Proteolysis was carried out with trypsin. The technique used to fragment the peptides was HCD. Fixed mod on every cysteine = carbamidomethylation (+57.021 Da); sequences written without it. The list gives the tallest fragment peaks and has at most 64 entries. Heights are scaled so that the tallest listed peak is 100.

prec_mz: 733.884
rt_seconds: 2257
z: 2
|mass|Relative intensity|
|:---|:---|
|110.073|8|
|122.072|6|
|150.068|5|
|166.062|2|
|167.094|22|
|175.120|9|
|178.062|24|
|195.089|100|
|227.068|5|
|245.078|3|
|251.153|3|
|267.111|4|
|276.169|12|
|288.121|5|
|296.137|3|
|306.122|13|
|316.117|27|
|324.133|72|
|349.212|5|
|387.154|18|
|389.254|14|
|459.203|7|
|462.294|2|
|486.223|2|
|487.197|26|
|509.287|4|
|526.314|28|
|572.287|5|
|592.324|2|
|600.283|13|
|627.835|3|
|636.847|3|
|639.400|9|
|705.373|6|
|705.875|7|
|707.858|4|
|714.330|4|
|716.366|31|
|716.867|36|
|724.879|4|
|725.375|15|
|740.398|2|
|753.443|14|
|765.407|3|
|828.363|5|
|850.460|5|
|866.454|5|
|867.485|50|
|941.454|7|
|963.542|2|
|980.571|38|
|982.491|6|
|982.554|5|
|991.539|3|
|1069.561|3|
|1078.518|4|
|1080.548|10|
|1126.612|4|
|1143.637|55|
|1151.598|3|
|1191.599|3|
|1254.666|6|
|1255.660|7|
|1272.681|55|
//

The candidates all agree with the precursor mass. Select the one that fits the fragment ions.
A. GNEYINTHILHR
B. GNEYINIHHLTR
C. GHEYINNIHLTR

Answer: C (GHEYINNIHLTR). Tally of matched b and y ions: 2 for A, 8 for B and 21 for C.

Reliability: high, 99%
Assignments: b(2)+ (195.089), b(3)+ (324.133), y(10)+ (1272.681), y(9)+ (1143.637), y(7)+ (867.485), y(8)+ (980.571), y(4)+ (526.314), b(4)+ (487.197), a(2)+ (167.094), parent-NH3++ (725.375), y(3)+ (389.254), y(6)+ (753.443), b(3)-H2O+ (306.122), b(5)+ (600.283), y(2)+ (276.169), y(1)+ (175.120), y(5)+ (639.400), immonium H (110.073), y(10)-NH3+ (1255.660), b(8)+ (941.454), y(11)++ iso1 (705.875), a(4)+ (459.203), y(11)++ (705.373), y(10)-H2O+ (1254.666), a(5)+ (572.287), b(7)+ (828.363), y(7)-NH3+ (850.460), b(6)+ (714.330), parent-H2O++ (724.879), int HE (267.111), y(9)-NH3+ (1126.612), b(9)+ (1078.518), y(4)-NH3+ (509.287), int IH (251.153), y(10)-H2O++ (627.835), y(10)++ (636.847), b(10)+ (1191.599), a(3)+ (296.137), y(8)-NH3+ (963.542)